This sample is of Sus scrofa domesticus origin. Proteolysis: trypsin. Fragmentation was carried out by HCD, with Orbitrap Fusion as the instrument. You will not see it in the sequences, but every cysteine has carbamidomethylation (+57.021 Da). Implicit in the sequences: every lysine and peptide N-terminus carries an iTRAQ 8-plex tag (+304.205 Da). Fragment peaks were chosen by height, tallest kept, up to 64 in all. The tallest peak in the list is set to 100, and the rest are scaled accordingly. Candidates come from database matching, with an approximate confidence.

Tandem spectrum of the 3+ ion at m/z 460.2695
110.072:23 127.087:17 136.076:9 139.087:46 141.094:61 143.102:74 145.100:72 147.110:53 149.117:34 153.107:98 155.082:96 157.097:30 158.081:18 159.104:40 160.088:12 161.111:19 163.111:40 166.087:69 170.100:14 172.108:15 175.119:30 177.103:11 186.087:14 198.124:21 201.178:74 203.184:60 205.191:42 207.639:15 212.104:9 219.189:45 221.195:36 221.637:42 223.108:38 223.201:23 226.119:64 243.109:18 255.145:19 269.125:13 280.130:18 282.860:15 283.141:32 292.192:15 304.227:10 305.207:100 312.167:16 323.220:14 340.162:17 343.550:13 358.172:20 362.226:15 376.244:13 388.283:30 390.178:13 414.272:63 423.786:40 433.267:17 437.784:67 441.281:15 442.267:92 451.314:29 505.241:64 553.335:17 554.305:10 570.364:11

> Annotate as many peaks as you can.
166.087: y1 +F, 223.108: y2 +G, 280.130: y3 +G, 505.241: y6 +PGA, 442.267: b1 +H, 221.637: b1 2+, 437.784: b2 2+ +K, 414.272: a1, 186.087: internal GAG, 226.119: internal PGA, 243.109: internal GAGG, 283.141: internal PGAG, 340.162: internal PGAGG, 110.072: Imm-H

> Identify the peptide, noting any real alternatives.
HKPGAGGF
Assignment confidence: 0.95

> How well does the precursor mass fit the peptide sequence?
The theoretical value, m/z 460.2732, yields a relative error of -8.1 ppm.

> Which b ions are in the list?
b1 and b2.